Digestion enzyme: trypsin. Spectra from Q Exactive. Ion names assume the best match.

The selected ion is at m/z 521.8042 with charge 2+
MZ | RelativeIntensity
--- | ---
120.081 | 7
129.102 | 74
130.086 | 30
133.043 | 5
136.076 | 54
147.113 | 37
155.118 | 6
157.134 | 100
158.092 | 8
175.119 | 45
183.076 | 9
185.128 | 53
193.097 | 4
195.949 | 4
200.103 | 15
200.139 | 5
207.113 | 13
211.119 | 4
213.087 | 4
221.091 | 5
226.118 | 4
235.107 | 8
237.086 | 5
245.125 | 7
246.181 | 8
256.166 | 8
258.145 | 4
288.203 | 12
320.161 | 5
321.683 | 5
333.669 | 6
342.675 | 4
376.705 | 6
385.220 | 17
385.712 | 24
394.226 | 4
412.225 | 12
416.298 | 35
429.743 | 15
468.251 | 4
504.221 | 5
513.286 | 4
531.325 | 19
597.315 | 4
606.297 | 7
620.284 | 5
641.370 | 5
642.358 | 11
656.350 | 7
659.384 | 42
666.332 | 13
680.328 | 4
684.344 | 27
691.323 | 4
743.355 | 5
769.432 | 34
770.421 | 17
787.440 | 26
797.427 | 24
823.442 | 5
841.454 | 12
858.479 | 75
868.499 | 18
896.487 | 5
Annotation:
157.134: a2
158.092: y1-17
175.119: y1
185.128: b2
200.103: AQ internal
256.166: b3
288.203: y2
321.683: y5-17(2+)
385.220: y6-18(2+)
385.712: y6-17(2+)
394.226: y6(2+)
416.298: y3
429.743: y7(2+)
513.286: parent-17(2+)
531.325: y4
641.370: y5-18
642.358: y5-17
659.384: y5
769.432: y6-18
770.421: y6-17
787.440: y6
841.454: y7-17
858.479: y7
Putative IDs:
1) ALAQQDKLR: confident
Mods: none
Calculated mass: 1041.5931 Da
Mass error: +0.7 ppm
Intensity explained: 56%
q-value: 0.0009
Measured neutral mass: 1041.594 Da
Peptide ends: one end was not made by the enzyme
Residues the ladder does not order: A1-L2